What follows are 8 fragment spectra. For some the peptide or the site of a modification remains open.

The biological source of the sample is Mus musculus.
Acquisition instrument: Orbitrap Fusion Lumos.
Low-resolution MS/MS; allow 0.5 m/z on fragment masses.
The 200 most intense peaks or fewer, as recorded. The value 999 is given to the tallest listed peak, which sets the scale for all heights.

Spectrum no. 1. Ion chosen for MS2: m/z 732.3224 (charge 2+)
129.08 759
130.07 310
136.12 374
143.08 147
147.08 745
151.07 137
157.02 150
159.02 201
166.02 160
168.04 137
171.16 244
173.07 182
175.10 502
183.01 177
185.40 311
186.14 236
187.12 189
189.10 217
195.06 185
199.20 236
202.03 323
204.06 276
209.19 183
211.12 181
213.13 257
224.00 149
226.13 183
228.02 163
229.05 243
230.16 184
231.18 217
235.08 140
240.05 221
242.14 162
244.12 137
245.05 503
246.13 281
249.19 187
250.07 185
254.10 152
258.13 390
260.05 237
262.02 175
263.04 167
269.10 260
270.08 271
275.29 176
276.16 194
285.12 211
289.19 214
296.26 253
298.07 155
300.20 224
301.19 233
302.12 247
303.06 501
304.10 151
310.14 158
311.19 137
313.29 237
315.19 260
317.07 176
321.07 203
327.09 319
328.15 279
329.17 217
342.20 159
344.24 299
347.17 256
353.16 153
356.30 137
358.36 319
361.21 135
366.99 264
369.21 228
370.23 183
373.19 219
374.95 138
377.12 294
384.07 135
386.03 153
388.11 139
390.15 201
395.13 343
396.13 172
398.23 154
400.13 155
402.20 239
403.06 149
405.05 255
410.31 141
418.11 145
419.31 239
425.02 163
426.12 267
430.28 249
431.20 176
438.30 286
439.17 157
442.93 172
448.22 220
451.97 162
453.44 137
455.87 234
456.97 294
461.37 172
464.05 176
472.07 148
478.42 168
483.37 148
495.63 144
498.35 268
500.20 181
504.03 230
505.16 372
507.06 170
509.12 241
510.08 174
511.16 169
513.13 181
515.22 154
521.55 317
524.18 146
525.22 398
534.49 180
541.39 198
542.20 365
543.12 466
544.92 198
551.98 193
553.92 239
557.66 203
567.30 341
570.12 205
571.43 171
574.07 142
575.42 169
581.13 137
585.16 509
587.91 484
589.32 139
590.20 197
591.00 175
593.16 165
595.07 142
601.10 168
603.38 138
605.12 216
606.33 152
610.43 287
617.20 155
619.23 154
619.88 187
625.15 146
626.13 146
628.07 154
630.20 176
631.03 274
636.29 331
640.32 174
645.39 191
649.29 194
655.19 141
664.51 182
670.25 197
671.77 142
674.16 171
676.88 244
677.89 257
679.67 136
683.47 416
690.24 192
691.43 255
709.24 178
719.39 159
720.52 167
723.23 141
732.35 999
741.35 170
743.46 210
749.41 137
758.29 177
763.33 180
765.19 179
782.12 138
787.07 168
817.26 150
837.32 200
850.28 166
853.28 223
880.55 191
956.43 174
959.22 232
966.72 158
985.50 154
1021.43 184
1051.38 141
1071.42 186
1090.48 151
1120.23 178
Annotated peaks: none
Sequence: unidentified
Measured neutral mass: 1462.630 Da

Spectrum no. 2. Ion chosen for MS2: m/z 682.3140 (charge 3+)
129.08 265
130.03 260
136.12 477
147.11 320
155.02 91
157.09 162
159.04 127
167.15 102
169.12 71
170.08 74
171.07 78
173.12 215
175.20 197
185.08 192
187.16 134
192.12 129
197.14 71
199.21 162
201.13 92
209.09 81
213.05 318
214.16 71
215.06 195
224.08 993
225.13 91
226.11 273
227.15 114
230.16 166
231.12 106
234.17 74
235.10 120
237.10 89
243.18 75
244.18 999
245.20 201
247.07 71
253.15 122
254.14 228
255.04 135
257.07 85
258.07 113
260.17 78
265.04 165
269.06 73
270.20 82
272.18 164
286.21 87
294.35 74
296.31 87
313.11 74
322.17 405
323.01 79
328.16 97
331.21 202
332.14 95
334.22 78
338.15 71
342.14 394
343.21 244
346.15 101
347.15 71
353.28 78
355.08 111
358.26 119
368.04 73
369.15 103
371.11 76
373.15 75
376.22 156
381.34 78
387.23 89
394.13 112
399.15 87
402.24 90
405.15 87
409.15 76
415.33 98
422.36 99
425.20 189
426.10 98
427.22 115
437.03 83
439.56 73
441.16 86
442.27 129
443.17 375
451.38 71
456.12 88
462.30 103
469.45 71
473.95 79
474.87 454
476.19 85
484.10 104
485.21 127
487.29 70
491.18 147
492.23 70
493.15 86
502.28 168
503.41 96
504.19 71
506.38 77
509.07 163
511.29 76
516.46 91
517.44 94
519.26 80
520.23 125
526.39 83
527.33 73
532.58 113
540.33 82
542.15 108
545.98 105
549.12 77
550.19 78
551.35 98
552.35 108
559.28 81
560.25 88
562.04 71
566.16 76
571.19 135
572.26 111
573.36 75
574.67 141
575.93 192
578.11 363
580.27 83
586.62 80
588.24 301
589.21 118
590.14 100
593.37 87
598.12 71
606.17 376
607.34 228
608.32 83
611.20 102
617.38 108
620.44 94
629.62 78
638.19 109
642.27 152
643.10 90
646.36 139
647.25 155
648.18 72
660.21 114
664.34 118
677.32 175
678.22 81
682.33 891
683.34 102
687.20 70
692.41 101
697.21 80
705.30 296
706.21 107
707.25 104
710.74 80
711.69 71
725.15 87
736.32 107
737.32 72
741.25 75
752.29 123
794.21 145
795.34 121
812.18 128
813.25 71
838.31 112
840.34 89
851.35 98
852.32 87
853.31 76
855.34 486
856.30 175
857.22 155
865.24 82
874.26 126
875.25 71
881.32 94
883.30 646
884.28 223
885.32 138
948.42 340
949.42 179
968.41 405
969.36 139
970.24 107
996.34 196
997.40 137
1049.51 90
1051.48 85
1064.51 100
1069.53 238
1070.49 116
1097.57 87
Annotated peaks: none
Sequence: none found
Measured neutral mass: 2043.920 Da

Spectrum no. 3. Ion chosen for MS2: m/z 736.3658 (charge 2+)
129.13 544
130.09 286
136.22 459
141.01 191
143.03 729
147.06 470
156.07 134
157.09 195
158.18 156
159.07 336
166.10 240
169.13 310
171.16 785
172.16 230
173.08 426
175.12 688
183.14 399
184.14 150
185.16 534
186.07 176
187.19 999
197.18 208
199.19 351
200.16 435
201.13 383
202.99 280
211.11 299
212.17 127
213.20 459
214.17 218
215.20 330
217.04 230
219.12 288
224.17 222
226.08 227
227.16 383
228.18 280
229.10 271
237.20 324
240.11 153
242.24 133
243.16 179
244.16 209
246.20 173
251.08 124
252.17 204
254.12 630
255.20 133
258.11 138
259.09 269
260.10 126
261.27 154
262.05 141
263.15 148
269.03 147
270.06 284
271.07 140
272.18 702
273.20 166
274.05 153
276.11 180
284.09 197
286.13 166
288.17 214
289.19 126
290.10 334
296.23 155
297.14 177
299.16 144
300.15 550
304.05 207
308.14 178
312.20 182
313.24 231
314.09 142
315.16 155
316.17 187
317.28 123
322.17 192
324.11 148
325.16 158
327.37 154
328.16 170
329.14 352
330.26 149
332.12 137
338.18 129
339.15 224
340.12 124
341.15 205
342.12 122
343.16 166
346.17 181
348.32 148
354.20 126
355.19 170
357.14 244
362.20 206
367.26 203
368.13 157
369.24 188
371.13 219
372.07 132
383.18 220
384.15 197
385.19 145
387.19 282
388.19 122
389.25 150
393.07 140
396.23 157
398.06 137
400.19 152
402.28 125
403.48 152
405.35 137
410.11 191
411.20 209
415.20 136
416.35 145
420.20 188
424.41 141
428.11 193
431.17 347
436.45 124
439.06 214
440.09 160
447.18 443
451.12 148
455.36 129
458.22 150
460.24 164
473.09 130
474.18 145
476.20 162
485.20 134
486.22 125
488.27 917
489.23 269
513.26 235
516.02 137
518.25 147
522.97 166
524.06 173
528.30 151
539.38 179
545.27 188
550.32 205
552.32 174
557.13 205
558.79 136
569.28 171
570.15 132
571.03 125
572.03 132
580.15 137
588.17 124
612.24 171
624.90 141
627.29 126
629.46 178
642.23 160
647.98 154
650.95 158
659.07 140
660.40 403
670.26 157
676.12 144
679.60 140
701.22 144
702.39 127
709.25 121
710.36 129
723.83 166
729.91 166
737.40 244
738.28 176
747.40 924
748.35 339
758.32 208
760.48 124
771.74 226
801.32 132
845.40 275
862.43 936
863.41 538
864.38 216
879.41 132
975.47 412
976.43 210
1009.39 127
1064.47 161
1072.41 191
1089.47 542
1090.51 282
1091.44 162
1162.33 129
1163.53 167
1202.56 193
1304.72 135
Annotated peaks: none
Sequence: no confident match
Measured neutral mass: 1470.717 Da

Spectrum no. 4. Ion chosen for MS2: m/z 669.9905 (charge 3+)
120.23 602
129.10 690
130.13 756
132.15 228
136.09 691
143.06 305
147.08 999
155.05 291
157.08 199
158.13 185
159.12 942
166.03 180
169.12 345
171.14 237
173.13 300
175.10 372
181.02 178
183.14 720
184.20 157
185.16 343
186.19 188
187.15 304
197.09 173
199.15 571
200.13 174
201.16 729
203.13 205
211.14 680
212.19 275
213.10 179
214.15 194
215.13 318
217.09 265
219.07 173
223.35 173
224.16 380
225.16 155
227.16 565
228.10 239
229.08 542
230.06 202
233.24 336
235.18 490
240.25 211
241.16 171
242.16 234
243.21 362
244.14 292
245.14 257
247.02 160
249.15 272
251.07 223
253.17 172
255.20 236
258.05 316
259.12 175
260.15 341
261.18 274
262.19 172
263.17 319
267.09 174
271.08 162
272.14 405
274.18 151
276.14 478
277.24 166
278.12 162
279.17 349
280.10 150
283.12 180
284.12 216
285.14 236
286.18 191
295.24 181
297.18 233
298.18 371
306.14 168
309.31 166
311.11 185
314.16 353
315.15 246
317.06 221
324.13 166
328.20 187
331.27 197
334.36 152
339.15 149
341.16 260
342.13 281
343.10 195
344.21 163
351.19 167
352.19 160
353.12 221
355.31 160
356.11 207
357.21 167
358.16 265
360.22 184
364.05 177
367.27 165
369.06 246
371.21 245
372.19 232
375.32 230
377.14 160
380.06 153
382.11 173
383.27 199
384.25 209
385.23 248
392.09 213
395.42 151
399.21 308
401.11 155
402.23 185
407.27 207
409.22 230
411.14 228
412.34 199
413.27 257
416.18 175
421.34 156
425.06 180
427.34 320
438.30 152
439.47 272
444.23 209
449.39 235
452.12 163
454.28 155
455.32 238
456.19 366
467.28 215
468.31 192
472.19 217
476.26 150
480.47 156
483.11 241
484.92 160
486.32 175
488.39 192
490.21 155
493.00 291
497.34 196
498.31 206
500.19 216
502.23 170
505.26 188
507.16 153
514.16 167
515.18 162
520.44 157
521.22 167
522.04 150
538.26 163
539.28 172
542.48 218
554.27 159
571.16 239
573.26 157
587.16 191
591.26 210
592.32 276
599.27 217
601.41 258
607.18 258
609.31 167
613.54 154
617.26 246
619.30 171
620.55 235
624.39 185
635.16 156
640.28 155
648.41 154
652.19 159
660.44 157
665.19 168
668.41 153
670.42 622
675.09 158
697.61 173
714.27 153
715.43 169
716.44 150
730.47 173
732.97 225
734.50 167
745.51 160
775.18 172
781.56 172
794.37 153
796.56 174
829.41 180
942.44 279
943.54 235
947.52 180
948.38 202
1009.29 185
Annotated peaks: none
Sequence: no confident match
Measured neutral mass: 2006.950 Da

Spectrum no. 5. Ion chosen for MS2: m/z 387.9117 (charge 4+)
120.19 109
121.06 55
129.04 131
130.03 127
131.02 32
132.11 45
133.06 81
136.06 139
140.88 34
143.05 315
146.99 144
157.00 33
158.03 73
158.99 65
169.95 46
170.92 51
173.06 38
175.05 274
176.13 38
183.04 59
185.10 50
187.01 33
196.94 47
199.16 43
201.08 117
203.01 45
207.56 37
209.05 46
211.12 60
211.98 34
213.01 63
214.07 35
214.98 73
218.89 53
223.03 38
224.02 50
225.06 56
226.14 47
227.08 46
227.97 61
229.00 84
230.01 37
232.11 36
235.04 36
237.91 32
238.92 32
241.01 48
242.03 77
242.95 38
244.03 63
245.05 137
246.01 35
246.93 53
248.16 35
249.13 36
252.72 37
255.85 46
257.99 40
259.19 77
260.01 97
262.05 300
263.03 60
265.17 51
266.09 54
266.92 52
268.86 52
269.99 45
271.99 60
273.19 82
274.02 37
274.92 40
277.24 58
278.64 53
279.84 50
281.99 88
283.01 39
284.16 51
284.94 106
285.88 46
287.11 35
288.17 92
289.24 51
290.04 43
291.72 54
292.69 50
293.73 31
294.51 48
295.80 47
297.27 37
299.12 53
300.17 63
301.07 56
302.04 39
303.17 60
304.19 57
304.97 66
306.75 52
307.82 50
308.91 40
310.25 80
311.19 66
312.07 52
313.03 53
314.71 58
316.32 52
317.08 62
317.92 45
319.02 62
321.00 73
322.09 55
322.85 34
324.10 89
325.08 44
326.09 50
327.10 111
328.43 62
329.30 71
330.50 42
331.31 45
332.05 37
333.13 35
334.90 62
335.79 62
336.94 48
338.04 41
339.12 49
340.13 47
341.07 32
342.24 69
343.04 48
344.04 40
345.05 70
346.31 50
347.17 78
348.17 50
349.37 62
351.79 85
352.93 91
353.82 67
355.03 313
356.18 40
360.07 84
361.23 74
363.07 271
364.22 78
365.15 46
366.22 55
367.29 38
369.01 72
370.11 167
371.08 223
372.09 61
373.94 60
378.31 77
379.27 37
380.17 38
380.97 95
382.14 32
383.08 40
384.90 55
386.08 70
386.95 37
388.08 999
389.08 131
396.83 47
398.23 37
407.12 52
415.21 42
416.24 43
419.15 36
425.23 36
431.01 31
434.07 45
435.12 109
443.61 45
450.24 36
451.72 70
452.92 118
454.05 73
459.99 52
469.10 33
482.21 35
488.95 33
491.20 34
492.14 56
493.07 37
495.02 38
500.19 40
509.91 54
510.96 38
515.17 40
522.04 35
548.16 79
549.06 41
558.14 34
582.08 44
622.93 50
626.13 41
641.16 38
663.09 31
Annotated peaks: none
Sequence: none found
Measured neutral mass: 1547.618 Da

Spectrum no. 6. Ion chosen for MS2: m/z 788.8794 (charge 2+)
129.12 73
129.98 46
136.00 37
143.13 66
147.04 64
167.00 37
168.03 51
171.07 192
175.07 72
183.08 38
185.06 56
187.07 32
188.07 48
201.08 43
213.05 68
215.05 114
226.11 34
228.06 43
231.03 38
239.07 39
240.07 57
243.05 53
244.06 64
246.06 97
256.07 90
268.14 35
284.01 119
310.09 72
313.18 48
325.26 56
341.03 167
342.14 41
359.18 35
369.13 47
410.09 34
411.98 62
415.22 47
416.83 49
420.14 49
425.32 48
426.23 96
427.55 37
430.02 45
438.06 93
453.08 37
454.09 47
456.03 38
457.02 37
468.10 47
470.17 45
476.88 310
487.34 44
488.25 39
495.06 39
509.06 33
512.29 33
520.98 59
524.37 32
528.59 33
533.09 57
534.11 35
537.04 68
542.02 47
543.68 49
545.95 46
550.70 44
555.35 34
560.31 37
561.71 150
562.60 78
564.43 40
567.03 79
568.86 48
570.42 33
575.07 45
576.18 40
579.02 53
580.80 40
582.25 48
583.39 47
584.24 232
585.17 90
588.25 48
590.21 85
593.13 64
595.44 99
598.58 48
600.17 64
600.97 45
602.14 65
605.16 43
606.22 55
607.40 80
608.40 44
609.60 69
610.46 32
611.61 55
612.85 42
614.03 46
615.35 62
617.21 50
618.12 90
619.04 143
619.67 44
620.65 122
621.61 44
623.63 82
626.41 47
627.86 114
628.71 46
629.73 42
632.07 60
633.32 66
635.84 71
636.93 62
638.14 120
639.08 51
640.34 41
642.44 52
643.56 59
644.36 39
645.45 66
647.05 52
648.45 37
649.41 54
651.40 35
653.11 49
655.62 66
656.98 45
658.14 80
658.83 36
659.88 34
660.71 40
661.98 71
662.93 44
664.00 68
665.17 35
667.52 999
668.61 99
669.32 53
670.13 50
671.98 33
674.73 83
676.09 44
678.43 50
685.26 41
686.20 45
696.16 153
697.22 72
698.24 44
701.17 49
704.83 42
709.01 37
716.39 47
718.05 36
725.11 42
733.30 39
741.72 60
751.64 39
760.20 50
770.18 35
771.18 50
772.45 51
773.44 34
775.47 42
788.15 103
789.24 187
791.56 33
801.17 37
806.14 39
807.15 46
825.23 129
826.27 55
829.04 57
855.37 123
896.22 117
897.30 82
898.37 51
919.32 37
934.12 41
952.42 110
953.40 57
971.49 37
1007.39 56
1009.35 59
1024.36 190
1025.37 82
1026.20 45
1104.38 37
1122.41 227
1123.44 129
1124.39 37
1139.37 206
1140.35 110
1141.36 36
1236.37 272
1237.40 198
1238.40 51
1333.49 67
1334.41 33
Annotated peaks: none
Sequence: none found
Measured neutral mass: 1575.744 Da

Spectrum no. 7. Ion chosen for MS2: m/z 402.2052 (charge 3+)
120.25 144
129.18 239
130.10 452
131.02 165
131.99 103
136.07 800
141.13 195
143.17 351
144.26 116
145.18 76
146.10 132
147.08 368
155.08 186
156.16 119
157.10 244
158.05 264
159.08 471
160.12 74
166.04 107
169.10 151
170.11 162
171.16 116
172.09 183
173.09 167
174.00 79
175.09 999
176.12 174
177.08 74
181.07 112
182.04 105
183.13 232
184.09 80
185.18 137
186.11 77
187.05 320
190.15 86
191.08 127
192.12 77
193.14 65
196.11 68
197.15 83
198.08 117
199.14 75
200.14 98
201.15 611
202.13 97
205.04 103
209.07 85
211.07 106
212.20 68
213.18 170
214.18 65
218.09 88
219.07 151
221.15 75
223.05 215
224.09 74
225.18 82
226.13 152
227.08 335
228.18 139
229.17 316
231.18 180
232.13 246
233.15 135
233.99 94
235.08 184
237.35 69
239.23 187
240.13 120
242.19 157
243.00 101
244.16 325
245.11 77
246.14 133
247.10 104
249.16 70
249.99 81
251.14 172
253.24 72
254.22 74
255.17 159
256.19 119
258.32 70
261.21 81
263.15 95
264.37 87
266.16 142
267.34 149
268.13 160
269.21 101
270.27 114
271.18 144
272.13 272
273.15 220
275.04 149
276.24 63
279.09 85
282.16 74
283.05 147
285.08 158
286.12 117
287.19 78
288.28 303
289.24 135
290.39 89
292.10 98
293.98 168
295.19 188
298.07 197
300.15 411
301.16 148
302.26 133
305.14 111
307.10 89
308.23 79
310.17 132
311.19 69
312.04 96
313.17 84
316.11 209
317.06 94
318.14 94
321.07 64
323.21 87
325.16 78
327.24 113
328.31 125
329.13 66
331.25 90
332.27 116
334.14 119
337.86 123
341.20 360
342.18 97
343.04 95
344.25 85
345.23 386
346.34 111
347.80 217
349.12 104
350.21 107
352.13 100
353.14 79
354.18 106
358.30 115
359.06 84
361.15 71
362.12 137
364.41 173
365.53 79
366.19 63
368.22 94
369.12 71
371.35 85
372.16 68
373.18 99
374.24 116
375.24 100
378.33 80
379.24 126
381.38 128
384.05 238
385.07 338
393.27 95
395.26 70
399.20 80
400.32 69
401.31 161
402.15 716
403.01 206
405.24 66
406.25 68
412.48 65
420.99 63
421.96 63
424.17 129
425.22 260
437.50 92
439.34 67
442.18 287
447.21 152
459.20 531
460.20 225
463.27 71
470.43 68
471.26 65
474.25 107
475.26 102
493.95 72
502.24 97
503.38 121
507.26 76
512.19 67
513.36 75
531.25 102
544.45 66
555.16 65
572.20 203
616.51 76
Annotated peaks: y1 at 175.09, b2 at 219.07, y2 at 288.28, y3 at 345.23, b4 at 447.21, y4 or b9^2 at 459.20
Sequence: MSVEADINGLR, probability 80%
Measured neutral mass: 1203.594 Da

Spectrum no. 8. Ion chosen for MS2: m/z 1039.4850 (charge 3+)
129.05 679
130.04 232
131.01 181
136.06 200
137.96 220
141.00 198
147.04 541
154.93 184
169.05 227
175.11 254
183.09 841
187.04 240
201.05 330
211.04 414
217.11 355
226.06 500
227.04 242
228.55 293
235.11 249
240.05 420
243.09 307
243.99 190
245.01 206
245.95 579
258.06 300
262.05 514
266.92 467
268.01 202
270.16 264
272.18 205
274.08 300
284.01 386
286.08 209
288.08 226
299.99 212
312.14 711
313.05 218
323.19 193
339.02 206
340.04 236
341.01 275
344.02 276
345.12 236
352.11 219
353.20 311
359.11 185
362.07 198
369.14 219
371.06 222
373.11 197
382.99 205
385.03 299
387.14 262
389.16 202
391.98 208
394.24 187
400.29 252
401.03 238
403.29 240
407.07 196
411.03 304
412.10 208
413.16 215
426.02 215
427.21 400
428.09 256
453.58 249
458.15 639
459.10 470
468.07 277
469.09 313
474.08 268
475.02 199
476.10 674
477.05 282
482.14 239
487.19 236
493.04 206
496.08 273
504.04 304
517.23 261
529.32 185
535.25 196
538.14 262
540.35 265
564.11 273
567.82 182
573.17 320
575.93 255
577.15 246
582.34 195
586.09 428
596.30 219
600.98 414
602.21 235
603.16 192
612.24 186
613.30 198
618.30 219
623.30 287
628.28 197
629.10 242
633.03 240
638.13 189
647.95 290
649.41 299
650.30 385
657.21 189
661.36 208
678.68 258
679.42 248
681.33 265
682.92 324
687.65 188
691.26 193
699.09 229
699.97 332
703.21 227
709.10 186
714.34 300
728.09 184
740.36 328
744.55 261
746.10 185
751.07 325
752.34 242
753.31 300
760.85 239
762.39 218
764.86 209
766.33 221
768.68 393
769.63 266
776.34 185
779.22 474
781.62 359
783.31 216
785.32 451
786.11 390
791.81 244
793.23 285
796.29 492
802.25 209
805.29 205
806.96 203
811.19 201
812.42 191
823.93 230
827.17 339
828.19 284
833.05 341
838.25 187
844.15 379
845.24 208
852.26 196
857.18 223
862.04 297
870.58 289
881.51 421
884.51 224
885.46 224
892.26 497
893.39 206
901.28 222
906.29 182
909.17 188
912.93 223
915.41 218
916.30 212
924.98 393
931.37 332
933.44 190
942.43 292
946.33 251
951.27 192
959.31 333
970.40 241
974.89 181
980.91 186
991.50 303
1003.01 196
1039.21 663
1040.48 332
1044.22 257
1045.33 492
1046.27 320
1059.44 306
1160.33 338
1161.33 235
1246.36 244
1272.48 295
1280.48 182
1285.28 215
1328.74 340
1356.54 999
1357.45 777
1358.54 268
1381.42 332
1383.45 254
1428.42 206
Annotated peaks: none
Sequence: unidentified
Measured neutral mass: 3115.433 Da